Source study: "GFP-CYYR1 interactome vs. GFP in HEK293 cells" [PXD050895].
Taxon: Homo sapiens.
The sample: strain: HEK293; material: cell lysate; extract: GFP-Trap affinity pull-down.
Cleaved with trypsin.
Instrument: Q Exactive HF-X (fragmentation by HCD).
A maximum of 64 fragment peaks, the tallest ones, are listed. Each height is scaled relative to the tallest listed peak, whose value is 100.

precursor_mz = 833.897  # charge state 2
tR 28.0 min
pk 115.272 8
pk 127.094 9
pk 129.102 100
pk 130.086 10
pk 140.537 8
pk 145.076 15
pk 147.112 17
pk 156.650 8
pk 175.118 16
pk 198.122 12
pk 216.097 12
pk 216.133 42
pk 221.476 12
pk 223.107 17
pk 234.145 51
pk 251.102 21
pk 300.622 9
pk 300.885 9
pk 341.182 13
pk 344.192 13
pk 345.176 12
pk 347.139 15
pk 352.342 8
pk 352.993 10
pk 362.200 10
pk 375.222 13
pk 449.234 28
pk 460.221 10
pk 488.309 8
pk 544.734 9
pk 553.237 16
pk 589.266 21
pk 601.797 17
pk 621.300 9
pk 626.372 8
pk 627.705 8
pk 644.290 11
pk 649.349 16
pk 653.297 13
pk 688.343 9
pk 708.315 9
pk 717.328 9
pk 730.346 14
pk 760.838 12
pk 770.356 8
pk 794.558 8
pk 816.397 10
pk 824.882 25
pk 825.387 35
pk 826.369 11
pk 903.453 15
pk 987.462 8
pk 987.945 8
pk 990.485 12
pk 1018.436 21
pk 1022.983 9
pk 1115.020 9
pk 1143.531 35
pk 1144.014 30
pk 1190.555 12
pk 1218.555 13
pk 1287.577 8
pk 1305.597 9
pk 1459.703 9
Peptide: SYVDRHMESLSQSK
Conf.: 0.99
PTMs: none; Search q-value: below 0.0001; Species: Homo sapiens
Assignments:
129.102: y(1)-H2O
234.145: y(2)
216.133: y(2)-H2O
825.387: prec-NH3^2
449.234: y(4)
824.882: prec-H2O^2
1018.436: b(8)
251.102: b(2)
601.797: y(10)^2
147.112: y(1)
223.107: a(2)
553.237: b(9)^2
649.349: y(6)
344.192: y(3)-H2O
653.297: b(11)^2
1218.555: b(10)
216.097: internal SQ
1190.555: a(10)
760.838: b(13)^2
345.176: y(3)-NH3
644.290: b(11)-H2O^2
362.200: y(3)
130.086: y(1)-NH3
717.328: b(12)^2
1305.597: b(11)
708.315: b(12)-H2O^2
621.300: b(5)
1287.577: b(11)-H2O